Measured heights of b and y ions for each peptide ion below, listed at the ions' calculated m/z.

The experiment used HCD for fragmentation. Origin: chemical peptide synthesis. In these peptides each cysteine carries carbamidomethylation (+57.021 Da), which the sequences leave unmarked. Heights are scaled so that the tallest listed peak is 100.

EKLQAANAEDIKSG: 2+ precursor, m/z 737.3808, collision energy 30
1) 163.071[10] <y2>
2) 258.145[28] <b2>
3) 291.166[100] <y3>
4) 371.229[66] <b3>
5) 404.250[59] <y4>
6) 499.287[17] <b4>
7) 519.277[17] <y5>
8) 535.759[10] <b10²⁺>
9) 570.325[17] <b5>
10) 641.362[14] <b6>
11) 648.320[17] <y6>
12) 656.349[10] <b12²⁺>
13) 672.859[14] <y13²⁺>
14) 699.865[31] <b13²⁺>
15) 719.357[28] <y7>
16) 755.405[7] <b7>
17) 826.442[7] <b8>
18) 833.400[28] <y8>
19) 904.437[48] <y9>
20) 955.484[14] <b9>
21) 975.474[62] <y10>
22) 1070.511[76] <b10>
23) 1103.533[41] <y11>
24) 1183.595[66] <b11>
25) 1216.617[62] <y12>

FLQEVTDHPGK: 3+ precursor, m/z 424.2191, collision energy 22
1) 147.113[4] <y1>
2) 204.134[4] <y2>
3) 219.627[4] <y4²⁺>
4) 261.160[47] <b2>
5) 301.187[32] <y3>
6) 327.664[11] <y6²⁺>
7) 377.198[11] <y7²⁺>
8) 389.218[8] <b3>
9) 438.246[9] <y4>
10) 441.719[19] <y8²⁺>
11) 505.749[100] <y9²⁺>
12) 518.261[8] <b4>
13) 553.273[11] <y5>
14) 562.291[47] <y10²⁺>
15) 617.329[2] <b5>
16) 654.321[30] <y6>
17) 753.389[15] <y7>
18) 882.432[11] <y8>

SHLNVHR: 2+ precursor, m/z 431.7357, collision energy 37
1) 175.119[48] <y1>
2) 225.098[100] <b2>
3) 312.178[11] <y2>
4) 338.182[12] <b3>
5) 388.220[12] <y6²⁺>
6) 411.246[9] <y3>
7) 452.225[4] <b4>
8) 525.289[49] <y4>
9) 551.294[2] <b5>
10) 638.373[90] <y5>
11) 775.432[1] <y6>

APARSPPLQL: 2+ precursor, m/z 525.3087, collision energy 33
1) 132.102[10] <y1>
2) 169.097[6] <b2>
3) 240.134[3] <b3>
4) 260.160[15] <y2>
5) 290.664[48] <b6²⁺>
6) 339.190[83] <b7²⁺>
7) 395.732[19] <b8²⁺>
8) 396.235[18] <b4>
9) 459.761[14] <b9²⁺>
10) 470.297[3] <y4>
11) 483.267[14] <b5>
12) 489.790[2] <y9²⁺>
13) 567.350[6] <y5>
14) 580.320[7] <b6>
15) 677.373[2] <b7>
16) 790.457[100] <b8>
17) 810.483[2] <y7>
18) 881.520[7] <y8>
19) 918.516[12] <b9>
20) 978.573[2] <y9>

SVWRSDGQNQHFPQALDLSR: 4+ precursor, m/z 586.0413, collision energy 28
1) 175.119[7] <y1>
2) 187.108[21] <b2>
3) 262.151[9] <y2>
4) 302.177[8] <y5²⁺>
5) 373.187[1] <b3>
6) 375.235[34] <y3>
7) 450.251[6] <y8²⁺>
8) 481.557[4] <b12³⁺>
9) 490.262[100] <y4>
10) 513.908[5] <b13³⁺>
11) 556.594[2] <b14³⁺>
12) 580.273[9] <b15³⁺>
13) 592.315[2] <y10²⁺>
14) 603.346[40] <y5>
15) 648.297[15] <b11²⁺>
16) 674.383[32] <y6>
17) 719.019[59] <y18³⁺>
18) 721.832[38] <b12²⁺>
19) 731.347[6] <b6>
20) 770.358[14] <b13²⁺>
21) 788.369[4] <b7>
22) 834.387[52] <b14²⁺>
23) 869.906[45] <b15²⁺>
24) 899.495[23] <y8>
25) 926.448[2] <b16²⁺>
26) 983.961[2] <b17²⁺>
27) 1046.563[5] <y9>
28) 1158.529[1] <b10>
29) 1442.656[4] <b12>

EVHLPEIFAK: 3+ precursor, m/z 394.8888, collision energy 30
1) 147.113[63] <y1>
2) 183.113[15] <y3²⁺>
3) 218.150[69] <y2>
4) 239.655[1] <y4²⁺>
5) 352.703[5] <y6²⁺>
6) 365.218[100] <y3>
7) 366.177[28] <b3>
8) 477.774[1] <y8²⁺>
9) 478.302[36] <y4>
10) 479.261[13] <b4>
11) 576.314[1] <b5>
12) 607.345[9] <y5>
13) 704.398[8] <y6>
14) 705.357[9] <b6>

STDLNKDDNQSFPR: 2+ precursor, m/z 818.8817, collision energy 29
1) 175.119[12] <y1>
2) 189.087[8] <b2>
3) 272.172[48] <y2>
4) 304.114[61] <b3>
5) 417.198[10] <b4>
6) 419.240[8] <y3>
7) 506.272[20] <y4>
8) 531.241[5] <b5>
9) 553.765[20] <y9²⁺>
10) 610.786[31] <y10²⁺>
11) 634.331[8] <y5>
12) 659.336[5] <b6>
13) 667.328[30] <y11²⁺>
14) 724.842[21] <y12²⁺>
15) 748.374[38] <y6>
16) 774.363[8] <b7>
17) 775.366[12] <y13²⁺>
18) 863.401[40] <y7>
19) 889.390[8] <b8>
20) 978.428[100] <y8>
21) 1106.522[49] <y9>
22) 1220.565[56] <y10>
23) 1365.592[5] <b12>
24) 1448.676[6] <y12>

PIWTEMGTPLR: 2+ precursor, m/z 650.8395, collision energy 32
1) 175.119[6] <y1>
2) 211.144[33] <b2>
3) 385.256[9] <y3>
4) 397.223[8] <b3>
5) 486.303[3] <y4>
6) 498.271[5] <b4>
7) 543.325[18] <y5>
8) 545.771[1] <y9²⁺>
9) 627.314[3] <b5>
10) 674.365[27] <y6>
11) 803.408[26] <y7>
12) 904.456[50] <y8>
13) 1090.535[100] <y9>
14) 1203.619[11] <y10>

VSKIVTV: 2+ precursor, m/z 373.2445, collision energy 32
1) 118.086[72] <y1>
2) 187.108[13] <b2>
3) 219.134[69] <y2>
4) 315.203[30] <b3>
5) 318.202[6] <y3>
6) 323.710[2] <y6²⁺>
7) 428.287[100] <b4>
8) 431.286[3] <y4>
9) 527.355[16] <b5>
10) 559.381[15] <y5>
11) 628.403[25] <b6>
12) 646.413[45] <y6>

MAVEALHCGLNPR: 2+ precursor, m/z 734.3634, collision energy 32
1) 175.119[19] <y1>
2) 203.085[47] <b2>
3) 302.153[29] <b3>
4) 427.208[29] <y7²⁺>
5) 431.196[12] <b4>
6) 483.751[15] <y8²⁺>
7) 502.233[17] <b5>
8) 556.320[19] <y5>
9) 583.790[19] <y10²⁺>
10) 633.325[15] <y11²⁺>
11) 716.351[63] <y6>
12) 853.410[100] <y7>
13) 912.407[12] <b8>
14) 966.494[42] <y8>
15) 1037.531[49] <y9>
16) 1166.573[32] <y10>

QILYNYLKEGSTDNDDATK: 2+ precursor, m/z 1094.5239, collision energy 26
1) 147.113[8] <y1>
2) 242.150[31] <b2>
3) 248.160[22] <y2>
4) 319.198[46] <y3>
5) 355.234[28] <b3>
6) 434.225[49] <y4>
7) 518.297[10] <b4>
8) 632.340[9] <b5>
9) 663.294[59] <y6>
10) 795.404[20] <b6>
11) 835.879[9] <y15²⁺>
12) 879.369[7] <y8>
13) 908.488[25] <b7>
14) 917.411[40] <y16²⁺>
15) 966.401[20] <y9>
16) 973.953[100] <y17²⁺>
17) 1021.471[25] <b18²⁺>
18) 1023.423[71] <y10>
19) 1030.495[23] <y18²⁺>
20) 1036.583[8] <b8>
21) 1152.465[63] <y11>
22) 1165.625[26] <b9>
23) 1280.560[53] <y12>
24) 1393.644[33] <y13>
25) 1525.753[16] <b13>
26) 1670.750[12] <y15>

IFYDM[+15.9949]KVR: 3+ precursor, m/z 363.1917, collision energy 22
1) 175.119[3] <y1>
2) 261.160[6] <b2>
3) 274.187[3] <y2>
4) 275.163[16] <y4²⁺>
5) 332.676[7] <y5²⁺>
6) 402.282[3] <y3>
7) 414.208[62] <y6²⁺>
8) 487.742[100] <y7²⁺>
9) 539.250[1] <b4>
10) 549.318[4] <y4>
11) 664.345[15] <y5>
12) 827.408[3] <y6>

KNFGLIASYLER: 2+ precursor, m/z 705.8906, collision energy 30
1) 175.119[29] <y1>
2) 243.145[29] <b2>
3) 304.162[4] <y2>
4) 390.214[21] <b3>
5) 417.246[6] <y3>
6) 447.235[7] <b4>
7) 560.319[29] <b5>
8) 580.309[11] <y4>
9) 641.843[1] <y11²⁺>
10) 667.341[36] <y5>
11) 673.403[23] <b6>
12) 738.378[100] <y6>
13) 744.440[8] <b7>
14) 831.472[2] <b8>
15) 851.462[84] <y7>
16) 964.546[23] <y8>
17) 994.536[2] <b9>
18) 1021.568[76] <y9>
19) 1107.620[2] <b10>
20) 1168.636[82] <y10>
21) 1236.662[3] <b11>
22) 1282.679[71] <y11>

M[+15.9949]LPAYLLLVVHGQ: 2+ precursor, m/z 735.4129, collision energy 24
1) 147.076[17] <y1>
2) 204.098[3] <y2>
3) 261.127[45] <b2>
4) 341.157[9] <y3>
5) 358.180[3] <b3>
6) 429.217[5] <b4>
7) 440.225[7] <y4>
8) 539.294[13] <y5>
9) 592.280[6] <b5>
10) 605.353[93] <y11²⁺>
11) 652.378[16] <y6>
12) 705.364[8] <b6>
13) 765.462[17] <y7>
14) 818.448[6] <b7>
15) 878.546[14] <y8>
16) 931.532[6] <b8>
17) 1041.609[9] <y9>
18) 1112.646[6] <y10>
19) 1209.699[100] <y11>
20) 1322.783[3] <y12>